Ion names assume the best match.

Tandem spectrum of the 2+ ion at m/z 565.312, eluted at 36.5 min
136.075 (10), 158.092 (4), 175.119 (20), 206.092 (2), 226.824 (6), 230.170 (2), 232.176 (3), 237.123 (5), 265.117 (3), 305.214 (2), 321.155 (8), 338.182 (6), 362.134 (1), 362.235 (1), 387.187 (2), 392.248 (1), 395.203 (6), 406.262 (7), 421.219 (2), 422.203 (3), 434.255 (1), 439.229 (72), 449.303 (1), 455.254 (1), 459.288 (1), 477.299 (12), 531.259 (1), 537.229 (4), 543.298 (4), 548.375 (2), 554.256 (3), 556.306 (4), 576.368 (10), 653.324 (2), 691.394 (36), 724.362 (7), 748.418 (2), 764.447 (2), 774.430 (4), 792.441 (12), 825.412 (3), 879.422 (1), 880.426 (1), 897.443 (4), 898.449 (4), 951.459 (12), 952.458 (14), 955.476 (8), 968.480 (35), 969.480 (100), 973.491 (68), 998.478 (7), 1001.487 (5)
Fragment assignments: 175.119 [y1 +R], 338.182 [y2 +Y], 439.229 [y3 +T], 554.256 [y4 +D], 653.324 [y5 +V], 724.362 [y6 +A], 406.262 [b1 +[+304.2071]-T], 477.299 [b2 +A], 576.368 [b3 +V], 691.394 [b4 +D], 792.441 [b5 +T], 158.092 [y1-NH3], 321.155 [y2-NH3], 421.219 [y3-H2O], 422.203 [y3-NH3], 537.229 [y4-NH3], 459.288 [b2-H2O], 774.430 [b5-H2O], 449.303 [a2], 548.375 [a3], 764.447 [a5], 556.306 [p-H2O++], 237.123 [int(TY-CO)], 265.117 [int(TY)], 387.187 [int(AVDT)], 136.075 [immonium Y], 305.214 [intact tag]
Peptide matches:
1) [+304.2071]-TAVDTYR, firm
Monoisotopic mass: 1128.6100 Da | Backbone bonds with an ion: 6 of 6 | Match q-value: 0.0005 | Order taken from the database: none

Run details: The digest was prepared with trypsin. The instrument was Orbitrap Fusion Lumos.